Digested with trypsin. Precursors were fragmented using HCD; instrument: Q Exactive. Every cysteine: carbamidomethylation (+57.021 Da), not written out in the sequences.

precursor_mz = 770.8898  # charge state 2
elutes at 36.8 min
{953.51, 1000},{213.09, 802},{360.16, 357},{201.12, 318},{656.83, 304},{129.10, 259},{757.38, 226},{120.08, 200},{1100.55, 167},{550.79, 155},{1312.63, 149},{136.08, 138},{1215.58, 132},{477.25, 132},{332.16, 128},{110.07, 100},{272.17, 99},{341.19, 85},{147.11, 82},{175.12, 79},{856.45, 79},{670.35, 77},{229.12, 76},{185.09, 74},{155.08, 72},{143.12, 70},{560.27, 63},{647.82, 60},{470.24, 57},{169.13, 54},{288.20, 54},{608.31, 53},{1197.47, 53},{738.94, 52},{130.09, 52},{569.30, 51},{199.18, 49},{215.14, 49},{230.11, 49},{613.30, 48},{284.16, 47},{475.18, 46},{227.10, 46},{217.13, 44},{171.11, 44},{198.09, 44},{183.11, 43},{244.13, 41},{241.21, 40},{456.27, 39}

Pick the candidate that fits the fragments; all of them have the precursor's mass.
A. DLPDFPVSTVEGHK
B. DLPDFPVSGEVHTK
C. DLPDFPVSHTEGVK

Candidate A. Matched b and y ions stand at 15 for A, 12 for B and 12 for C.

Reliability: 0.99
Explained peaks:
mz,ion
110.07,immonium H
120.08,immonium F
129.10,y1-H2O
130.09,y1-NH3
147.11,y1
185.09,int PD-CO
201.12,a2
213.09,int PD
229.12,b2
341.19,y3
360.16,int PDF
470.24,y4
477.25,y9^2+
550.79,y10^2+
569.30,y5
608.31,y11^2+
647.82,y12-H2O^2+
656.83,y12^2+
670.35,y6
757.38,y7
856.45,y8
953.51,y9
1100.55,y10
1215.58,y11